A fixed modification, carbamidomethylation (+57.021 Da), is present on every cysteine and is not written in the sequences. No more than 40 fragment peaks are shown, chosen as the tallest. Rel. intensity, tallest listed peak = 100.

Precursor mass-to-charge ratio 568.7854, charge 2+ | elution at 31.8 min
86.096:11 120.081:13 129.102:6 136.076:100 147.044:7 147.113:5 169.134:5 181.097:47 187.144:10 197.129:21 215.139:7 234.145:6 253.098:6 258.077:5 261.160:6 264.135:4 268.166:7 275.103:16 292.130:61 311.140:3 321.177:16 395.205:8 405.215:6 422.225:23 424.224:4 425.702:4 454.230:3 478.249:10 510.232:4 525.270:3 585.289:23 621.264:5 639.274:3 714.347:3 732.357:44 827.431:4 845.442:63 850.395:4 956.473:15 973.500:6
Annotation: 147.113 y1 +K, 234.145 y2 +S, 321.177 y3 +S, 422.225 y4 +T, 585.289 y5 +Y, 732.357 y6 +F, 845.442 y7 +I, 973.500 y8 +Q, 292.130 b2 +YQ, 405.215 b3 +I, 129.102 y1-18, 714.347 y6-18, 827.431 y7-18, 956.473 y8-17, 478.249 y8-18(2+), 275.103 b2-17, 264.135 a2, 261.160 internal IF, 311.140 internal FY, 424.224 internal IFY, 525.270 internal IFYT, 86.096 immonium L/I, 120.081 immonium F, 136.076 immonium Y
Possible sequences:
  YQIFYTSSK	0.99
Modifications: none
Monoisotopic mass: 1135.5550 Da
Precursor error: +1.1 ppm
Intensity explained: 76%
Cleavages seen: 8 of 8
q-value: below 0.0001
Neutral mass: 1135.556 Da

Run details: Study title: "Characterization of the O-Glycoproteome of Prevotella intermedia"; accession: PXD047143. organism=Prevotella intermedia ATCC 25611 = DSM 20706. Recorded for this sample: strain: ATCC 25611. The digest was prepared with trypsin. Instrument = Orbitrap Fusion Lumos.